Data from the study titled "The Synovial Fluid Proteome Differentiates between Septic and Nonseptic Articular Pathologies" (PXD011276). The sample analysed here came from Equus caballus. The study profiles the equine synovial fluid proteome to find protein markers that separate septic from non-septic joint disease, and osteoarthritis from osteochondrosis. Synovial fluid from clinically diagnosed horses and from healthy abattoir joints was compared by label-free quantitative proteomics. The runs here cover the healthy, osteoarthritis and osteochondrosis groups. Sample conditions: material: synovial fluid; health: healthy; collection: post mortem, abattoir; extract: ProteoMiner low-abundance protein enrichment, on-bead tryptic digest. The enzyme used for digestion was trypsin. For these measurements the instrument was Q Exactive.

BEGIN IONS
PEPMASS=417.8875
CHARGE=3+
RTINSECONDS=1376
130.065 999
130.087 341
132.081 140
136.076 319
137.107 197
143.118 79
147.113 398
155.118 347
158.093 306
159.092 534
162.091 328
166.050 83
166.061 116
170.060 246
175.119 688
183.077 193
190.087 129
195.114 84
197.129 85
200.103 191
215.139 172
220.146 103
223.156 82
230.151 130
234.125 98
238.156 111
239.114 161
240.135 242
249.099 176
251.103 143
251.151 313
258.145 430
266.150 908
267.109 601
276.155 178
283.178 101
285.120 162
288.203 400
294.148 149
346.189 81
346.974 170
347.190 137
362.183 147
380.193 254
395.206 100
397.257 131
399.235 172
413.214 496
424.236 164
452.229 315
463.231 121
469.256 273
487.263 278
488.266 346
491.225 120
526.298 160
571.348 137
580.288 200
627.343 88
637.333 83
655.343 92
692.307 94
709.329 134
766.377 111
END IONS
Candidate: [Delta:H(2)C(2)]-QKWQELHEK 0.60
Observed mass: 1250.641 Da
Matched peaks: {"130.087": "y_1-NH3", "147.113": "y_1", "159.092": "immonium W", "258.145": "y_2-H2O", "266.150": "b_2-NH3", "276.155": "y_2", "283.178": "b_2", "362.183": "ELH-H2O internal", "380.193": "ELH internal", "395.206": "y_3-H2O", "413.214": "y_3", "452.229": "b_3-NH3", "469.256": "b_3", "526.298": "y_4", "580.288": "b_4-NH3", "637.333": "y_5-H2O", "655.343": "y_5", "709.329": "b_5-NH3", "766.377": "y_6-NH3"}